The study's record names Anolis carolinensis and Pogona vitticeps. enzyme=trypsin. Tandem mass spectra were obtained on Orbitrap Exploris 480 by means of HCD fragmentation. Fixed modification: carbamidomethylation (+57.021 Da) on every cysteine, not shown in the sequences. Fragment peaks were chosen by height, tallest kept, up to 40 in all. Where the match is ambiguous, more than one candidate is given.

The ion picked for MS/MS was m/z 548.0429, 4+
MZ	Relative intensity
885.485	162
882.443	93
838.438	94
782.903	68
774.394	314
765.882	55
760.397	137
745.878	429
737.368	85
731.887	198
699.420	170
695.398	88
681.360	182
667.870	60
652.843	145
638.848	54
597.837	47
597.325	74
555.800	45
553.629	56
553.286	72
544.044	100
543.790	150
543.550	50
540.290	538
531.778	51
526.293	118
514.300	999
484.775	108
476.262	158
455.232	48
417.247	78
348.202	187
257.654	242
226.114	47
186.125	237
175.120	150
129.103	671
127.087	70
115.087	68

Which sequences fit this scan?
IGRRPDQQQPQGEGKPIER (confidence 90%)

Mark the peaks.
175.120 y1+
186.125 internal GK
257.654 y4++
348.202 b6++
417.247 y3+
476.262 b8++
514.300 y4+
531.778 b9-NH3++
540.290 b9++
543.790 prec-NH3++++
544.044 prec-NH3++++ 13C
555.800 y10++
652.843 b11++
681.360 b12++
695.398 b6+
699.420 y6+
737.368 b13-NH3++
745.878 b13++
765.882 b14-NH3++
774.394 b14++
838.438 b15++
885.485 y8+